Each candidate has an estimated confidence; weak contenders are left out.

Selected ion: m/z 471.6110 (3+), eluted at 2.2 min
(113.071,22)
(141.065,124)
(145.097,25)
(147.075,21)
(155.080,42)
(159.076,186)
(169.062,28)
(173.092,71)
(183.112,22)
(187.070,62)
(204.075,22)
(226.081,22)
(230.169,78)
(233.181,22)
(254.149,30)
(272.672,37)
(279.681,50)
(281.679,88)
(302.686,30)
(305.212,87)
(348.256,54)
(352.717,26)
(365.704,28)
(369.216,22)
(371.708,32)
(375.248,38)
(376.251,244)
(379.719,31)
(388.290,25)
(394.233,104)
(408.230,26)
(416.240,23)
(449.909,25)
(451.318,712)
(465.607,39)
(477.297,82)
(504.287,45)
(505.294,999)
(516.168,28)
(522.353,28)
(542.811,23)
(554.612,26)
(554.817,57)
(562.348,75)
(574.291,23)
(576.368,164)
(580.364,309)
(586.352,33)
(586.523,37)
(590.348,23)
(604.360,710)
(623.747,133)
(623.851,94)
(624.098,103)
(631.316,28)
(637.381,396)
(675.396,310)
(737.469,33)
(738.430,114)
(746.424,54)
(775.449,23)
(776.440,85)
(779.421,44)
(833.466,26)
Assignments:
- y1, 451.318
- b3, 604.360
- y3, 637.381
- b4, 675.396
- y2, 580.364
- b1, 376.251
- int. TG, 159.076
- a3, 576.368
- int. TG-H2O, 141.065
- y4, 738.430
- y2-H2O++, 281.679
- intact tag, 305.212
- b5, 776.440
- y2-H2O, 562.348
- int. AT, 173.092
- int. GE, 187.070
- a1, 348.256
- int. AT-H2O, 155.080
- p-H2O+++, 465.607
- b3-H2O, 586.352
- int. GE-H2O, 169.062
- b6, 833.466
- int. AT-CO, 145.097
Peptide candidates:
  [TMTpro]-AVEATGEK[TMTpro] [0.95]
PTMs: a TMTpro tag on the N-terminus and a TMTpro tag on K8; Elemental formula: C49[13C]14H107N11[15N]4O20; Monoisotopic mass: 1411.8168 Da; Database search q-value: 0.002; Taxon: Homo sapiens; Observed mass: 1411.811 Da; Residues the ladder does not order: V2-E3

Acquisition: Organism of origin: Homo sapiens. The sample: run type: fraction series; material: spinal cord tissue; extract: high-pH reversed-phase peptide fraction; fraction: 62. The protease used was trypsin. MS instrument: Orbitrap Astral | fragmentation: HCD.